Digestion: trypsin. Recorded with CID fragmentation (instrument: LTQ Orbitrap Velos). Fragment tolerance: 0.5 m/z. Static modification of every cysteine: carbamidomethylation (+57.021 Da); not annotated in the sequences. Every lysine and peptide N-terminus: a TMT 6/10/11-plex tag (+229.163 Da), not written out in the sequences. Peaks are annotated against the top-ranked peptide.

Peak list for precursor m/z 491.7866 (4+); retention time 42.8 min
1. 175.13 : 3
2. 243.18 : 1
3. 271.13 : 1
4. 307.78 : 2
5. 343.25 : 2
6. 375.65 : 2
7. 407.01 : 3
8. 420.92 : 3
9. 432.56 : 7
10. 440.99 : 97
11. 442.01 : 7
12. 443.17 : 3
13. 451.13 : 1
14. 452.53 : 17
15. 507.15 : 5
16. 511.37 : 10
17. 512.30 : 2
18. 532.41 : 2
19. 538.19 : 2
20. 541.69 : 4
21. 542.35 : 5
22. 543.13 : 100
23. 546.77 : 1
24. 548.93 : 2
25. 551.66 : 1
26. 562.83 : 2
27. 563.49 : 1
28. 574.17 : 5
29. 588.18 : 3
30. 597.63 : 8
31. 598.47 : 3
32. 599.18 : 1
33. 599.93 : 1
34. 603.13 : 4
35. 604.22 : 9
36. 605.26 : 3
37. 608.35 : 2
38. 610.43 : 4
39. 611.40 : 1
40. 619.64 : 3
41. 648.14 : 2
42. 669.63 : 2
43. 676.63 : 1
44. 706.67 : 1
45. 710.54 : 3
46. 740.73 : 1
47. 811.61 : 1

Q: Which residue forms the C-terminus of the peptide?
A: R, arginine.

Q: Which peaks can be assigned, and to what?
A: y1 +R at 175.13, y5 at 511.37, y6 +V at 610.43, y8++ +NR at 440.99, y10++ +ED at 562.83, y11++ +I at 619.64, b5++ at 420.92, b7++ +ED at 543.13, b9+++ +NR at 452.53, b14+++ at 597.63, b4-NH3 at 710.54, y5 M+1 at 512.30, y6 M+1 at 611.40

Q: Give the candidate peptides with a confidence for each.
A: VRELIEDNRVPAPAR - high, 99%

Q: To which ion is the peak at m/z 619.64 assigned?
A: m/z 619.64, ion y11++, the last 11 residues (IEDNRVPAPAR), charge 2+.

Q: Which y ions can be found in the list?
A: y1, y5, y6, y8, y10 and y11.

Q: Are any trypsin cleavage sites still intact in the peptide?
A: The sequence shows 2: after R2 and R9.